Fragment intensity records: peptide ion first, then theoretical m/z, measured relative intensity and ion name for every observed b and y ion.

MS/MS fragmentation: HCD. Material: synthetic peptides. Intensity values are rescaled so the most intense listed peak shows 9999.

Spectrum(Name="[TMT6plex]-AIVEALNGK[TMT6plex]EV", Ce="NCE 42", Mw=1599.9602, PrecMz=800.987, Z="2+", mz_values=np.array([301.207, 414.291, 513.360, 604.387, 642.402, 661.408, 677.927, 713.440, 742.448, 775.451, 826.524, 888.535, 940.567, 959.572, 997.588, 1088.615, 1187.683, 1300.767]), intensity_values=np.array([9999, 6801, 2700, 600, 4699, 2199, 400, 3401, 300, 1400, 1400, 900, 800, 1300, 500, 1200, 1000, 400]), annotation=["b1", "b2", "b3", "y3", "b4", "y4", "b9^2+", "b5", "b10^2+", "y5", "b6", "y6", "b7", "y7", "b8", "y8", "y9", "y10"])

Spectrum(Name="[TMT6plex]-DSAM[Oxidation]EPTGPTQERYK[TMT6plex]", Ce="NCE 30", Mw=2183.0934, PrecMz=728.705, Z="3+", mz_values=np.array([345.197, 348.224, 604.335, 703.385, 779.344]), intensity_values=np.array([1817, 2727, 2727, 9999, 1817]), annotation=["b1", "y3^2+", "y8^2+", "y10^2+", "b5"])

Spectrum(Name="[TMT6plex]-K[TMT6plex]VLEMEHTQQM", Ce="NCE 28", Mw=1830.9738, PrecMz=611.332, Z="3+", mz_values=np.array([150.058, 278.117, 294.218, 343.752, 400.294, 406.175, 464.815, 507.223, 530.335, 594.857, 663.386, 713.910, 777.939, 1188.706]), intensity_values=np.array([851, 4467, 851, 638, 638, 1276, 1489, 638, 1064, 9147, 9999, 6171, 5745, 1064]), annotation=["y1", "y2", "b1^2+", "b2^2+", "b3^2+", "y3", "b4^2+", "y4", "b5^2+", "b6^2+", "b7^2+", "b8^2+", "b9^2+", "b6"])